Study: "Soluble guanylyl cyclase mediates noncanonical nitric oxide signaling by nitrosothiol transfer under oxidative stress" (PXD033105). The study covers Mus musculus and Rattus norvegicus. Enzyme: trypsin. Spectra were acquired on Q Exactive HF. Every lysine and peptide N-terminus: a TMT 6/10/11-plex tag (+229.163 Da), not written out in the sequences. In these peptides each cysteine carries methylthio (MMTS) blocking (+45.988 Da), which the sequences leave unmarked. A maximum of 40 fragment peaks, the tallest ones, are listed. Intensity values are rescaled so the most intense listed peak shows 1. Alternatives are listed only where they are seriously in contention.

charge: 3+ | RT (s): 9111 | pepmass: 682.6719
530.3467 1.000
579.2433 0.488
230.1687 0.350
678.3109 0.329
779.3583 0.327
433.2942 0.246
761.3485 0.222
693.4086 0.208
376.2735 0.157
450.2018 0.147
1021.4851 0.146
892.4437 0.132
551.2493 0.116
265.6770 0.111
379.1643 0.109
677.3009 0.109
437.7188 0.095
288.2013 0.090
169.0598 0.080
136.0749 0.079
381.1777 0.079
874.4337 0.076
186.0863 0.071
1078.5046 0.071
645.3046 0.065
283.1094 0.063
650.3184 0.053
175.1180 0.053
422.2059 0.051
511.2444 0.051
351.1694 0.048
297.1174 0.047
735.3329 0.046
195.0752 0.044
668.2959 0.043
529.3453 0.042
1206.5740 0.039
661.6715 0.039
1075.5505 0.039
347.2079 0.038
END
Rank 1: CAEVTLEGQM[Oxidation]YPGK - secure
Modifications: oxidation on M10
Elemental formula: C82[13C]8H146N18[15N]2O27S3
Bonds covered: 12 of 13
Observed mass: 2044.994 Da
Residues the ladder does not order: Q9-M10
Peaks accounted for: [(376.2735, "y1+"), (433.2942, "y2+"), (530.3467, "y3+"), (265.6770, "y3++"), (693.4086, "y4+"), (347.2079, "y4++"), (379.1643, "b1+"), (450.2018, "b2+"), (579.2433, "b3+"), (678.3109, "b4+"), (779.3583, "b5+"), (892.4437, "b6+"), (1021.4851, "b7+"), (1078.5046, "b8+"), (761.3485, "b5-H2O+"), (874.4337, "b6-H2O+"), (351.1694, "a1+"), (422.2059, "a2+"), (551.2493, "a3+"), (650.3184, "a4+"), (186.0863, "internal GQ"), (136.0749, "immonium Y"), (230.1687, "tag ion")]